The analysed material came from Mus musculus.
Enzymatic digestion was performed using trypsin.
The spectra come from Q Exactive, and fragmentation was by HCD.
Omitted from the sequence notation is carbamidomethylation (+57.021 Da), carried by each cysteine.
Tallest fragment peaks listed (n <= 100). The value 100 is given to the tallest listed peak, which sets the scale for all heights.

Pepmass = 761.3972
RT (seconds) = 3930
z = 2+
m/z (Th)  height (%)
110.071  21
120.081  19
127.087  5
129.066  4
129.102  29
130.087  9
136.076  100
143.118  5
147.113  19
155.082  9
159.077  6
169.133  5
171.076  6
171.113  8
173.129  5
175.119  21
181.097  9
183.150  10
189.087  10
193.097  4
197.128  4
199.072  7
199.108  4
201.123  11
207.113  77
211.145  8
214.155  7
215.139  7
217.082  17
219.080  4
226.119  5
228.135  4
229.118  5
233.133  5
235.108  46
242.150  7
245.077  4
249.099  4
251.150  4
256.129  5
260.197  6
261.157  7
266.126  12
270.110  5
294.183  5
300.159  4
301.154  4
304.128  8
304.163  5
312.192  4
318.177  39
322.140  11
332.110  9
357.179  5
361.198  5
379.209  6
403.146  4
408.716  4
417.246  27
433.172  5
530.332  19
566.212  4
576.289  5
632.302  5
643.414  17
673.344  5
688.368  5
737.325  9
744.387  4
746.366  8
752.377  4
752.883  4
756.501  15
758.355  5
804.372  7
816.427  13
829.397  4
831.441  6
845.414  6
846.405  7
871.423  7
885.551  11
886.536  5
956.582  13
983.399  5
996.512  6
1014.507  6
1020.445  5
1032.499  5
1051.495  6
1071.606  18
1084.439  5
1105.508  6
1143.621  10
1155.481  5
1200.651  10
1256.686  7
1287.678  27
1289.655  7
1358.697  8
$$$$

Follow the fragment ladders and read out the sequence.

The neutral mass is 1520.780 Da for the 2+ precursor at m/z 761.3972.

Here is the y series, read from the C-terminus and starting from water plus a proton (19.018):
y1 147.113: +128.095 = K
y2 261.157: +114.044 = N
y3 318.177: +57.020 = G
y4 417.246: +99.069 = V
y5 530.332: +113.086 = L/I
y6 643.414: +113.082 = L/I
y7 756.501: +113.087 = L/I
y8 885.551: +129.050 = E
y9 956.582: +71.031 = A
y10 1071.606: +115.024 = D
y11 1200.651: +129.045 = E
y12 1287.678: +87.027 = S
What remains between the final y ion and the whole peptide (MH+)? 234.11 = a gap consistent with A + Y, or F + S, or H + P

For the b series, read from the N-terminus and start from a proton (1.007):
b2 235.108: +234.101 = a gap consistent with A + Y, or F + S, or H + P
b3 322.140: +87.032 = S
b5 566.212: +244.072 = a gap consistent with D + E, or M(+15.99) + P

Putting the steps together: <gap 234.101>SEDAELLLVGNK. This is not a full sequence. Read L as L or I.

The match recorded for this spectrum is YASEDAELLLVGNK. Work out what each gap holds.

234.101 = YA (calculated 234.100)
Calculated mass 1520.772 Da; observed 1520.780 Da.

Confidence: 99%
Labelled peaks:
136.076	immonium Y
207.113	a(2)
235.108	b(2)
318.177	y(3)
129.102	y(1)-H2O
417.246	y(4)
1287.678	y(12)
147.113	y(1)
530.332	y(5)
1071.606	y(10)
217.082	int. SE
643.414	y(6)
756.501	y(7)
956.582	y(9)
885.551	y(8)
322.140	b(3)
189.087	int. SE-CO
1200.651	y(11)
332.110	int. SED
130.087	y(1)-NH3
304.128	b(3)-H2O
261.157	y(2)
199.072	int. SE-H2O
159.077	int. AS
433.172	b(4)-H2O
566.212	b(5)
752.883	parent-NH3²⁺
301.154	y(3)-NH3
245.077	int. ED
403.146	int. ASED